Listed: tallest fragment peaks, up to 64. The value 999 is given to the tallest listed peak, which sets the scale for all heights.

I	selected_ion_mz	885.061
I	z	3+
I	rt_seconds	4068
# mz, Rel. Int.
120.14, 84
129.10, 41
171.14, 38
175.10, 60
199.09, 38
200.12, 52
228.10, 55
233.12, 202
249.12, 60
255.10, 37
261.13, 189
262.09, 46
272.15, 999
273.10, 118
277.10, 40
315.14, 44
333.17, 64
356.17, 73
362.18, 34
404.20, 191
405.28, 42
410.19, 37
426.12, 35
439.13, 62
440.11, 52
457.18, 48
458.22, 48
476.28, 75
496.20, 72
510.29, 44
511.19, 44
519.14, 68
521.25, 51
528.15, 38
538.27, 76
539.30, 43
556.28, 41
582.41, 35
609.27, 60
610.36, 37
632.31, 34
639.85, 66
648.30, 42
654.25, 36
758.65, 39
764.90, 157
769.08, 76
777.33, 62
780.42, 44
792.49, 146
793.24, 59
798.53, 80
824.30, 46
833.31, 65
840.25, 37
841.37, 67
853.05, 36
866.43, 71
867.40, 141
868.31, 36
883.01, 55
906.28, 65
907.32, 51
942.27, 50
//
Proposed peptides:
#1 LFTPTNSQVEEEDKEEEEN[Deamidated]ATGR [0.98]
Mods: deamidation on N19 | Elemental formula: C109H169N29O48 | Theoretical neutral mass: 2652.1675 Da | Protein match: Rab11 family-interacting protein 5 (Rab11fip5, Q6ZQ33) | Protein positions: 919-941 | Organism: Mus musculus | Neutral mass: 2652.161 Da
Peak annotations: y1 at 175.10; y3 at 333.17; y4 at 404.20; y5 at 519.14; y6 at 648.30; y7 at 777.33; y8 at 906.28; y11++ at 639.85; y14++ at 833.31; y15++ at 883.01; y20+++ at 764.90; y21+++ at 798.53; b2 at 261.13; b3 at 362.18; y3-H2O at 315.14; y21-H2O+++ at 792.49; a2 at 233.12; imm(F) at 120.14; y4 isotope at 405.28

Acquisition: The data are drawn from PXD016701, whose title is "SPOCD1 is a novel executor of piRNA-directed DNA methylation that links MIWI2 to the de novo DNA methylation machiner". This sample is of Mus musculus origin. Protease: trypsin. Instrument: Orbitrap Fusion Lumos, HCD. The fragment scans are low resolution (about ±0.5 m/z).